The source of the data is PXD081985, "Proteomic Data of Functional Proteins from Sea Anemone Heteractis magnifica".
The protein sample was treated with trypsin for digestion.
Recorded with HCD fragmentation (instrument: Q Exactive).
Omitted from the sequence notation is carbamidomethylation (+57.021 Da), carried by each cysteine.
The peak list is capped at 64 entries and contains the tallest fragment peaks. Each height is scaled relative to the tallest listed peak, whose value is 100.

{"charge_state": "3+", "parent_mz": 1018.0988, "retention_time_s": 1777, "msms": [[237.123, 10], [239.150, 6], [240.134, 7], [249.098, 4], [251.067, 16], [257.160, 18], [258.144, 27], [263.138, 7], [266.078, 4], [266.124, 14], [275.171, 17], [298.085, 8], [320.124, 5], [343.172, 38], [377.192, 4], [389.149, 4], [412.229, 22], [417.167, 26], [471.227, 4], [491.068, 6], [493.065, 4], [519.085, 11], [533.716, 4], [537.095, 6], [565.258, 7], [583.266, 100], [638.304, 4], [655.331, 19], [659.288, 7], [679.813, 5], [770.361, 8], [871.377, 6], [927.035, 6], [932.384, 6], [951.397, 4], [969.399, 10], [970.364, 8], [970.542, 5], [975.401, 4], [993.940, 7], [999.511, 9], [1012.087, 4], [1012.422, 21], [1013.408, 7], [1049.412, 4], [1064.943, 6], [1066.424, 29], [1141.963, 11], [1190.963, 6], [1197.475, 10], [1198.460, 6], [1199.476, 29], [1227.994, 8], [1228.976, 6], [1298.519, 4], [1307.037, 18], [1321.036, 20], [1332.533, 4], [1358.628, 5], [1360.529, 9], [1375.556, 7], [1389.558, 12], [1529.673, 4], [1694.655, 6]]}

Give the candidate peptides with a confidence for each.
RADQGMYEDMYYGNPYRGDN(deam)GWHQK
Estimated probability: 99%

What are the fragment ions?
m/z 275.171: y(2)
m/z 412.229: y(3)
m/z 655.331: y(5)
m/z 770.361: y(6)
m/z 1358.628: y(11)
m/z 679.813: y(11) 2+
m/z 1529.673: y(13)
m/z 343.172: b(3)
m/z 471.227: b(4)
m/z 659.288: b(6)
m/z 951.397: b(8)
m/z 1066.424: b(9)
m/z 533.716: b(9) 2+
m/z 1197.475: b(10)
m/z 1360.529: b(11)
m/z 1694.655: b(14)
m/z 1141.963: b(19) 2+
m/z 1199.476: b(20) 2+
m/z 1227.994: b(21) 2+
m/z 1321.036: b(22) 2+
m/z 1389.558: b(23) 2+
m/z 257.160: y(2)-H2O
m/z 258.144: y(2)-NH3
m/z 638.304: y(5)-NH3
m/z 1190.963: b(20)-NH3 2+
m/z 1332.533: a(11)
m/z 1012.087: precursor-H2O 3+
m/z 1012.422: precursor-NH3 3+
m/z 266.124: internal HQ
m/z 377.192: internal YRG

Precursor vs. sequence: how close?
The theoretical m/z is 1018.0961, which gives an error of +2.7 ppm.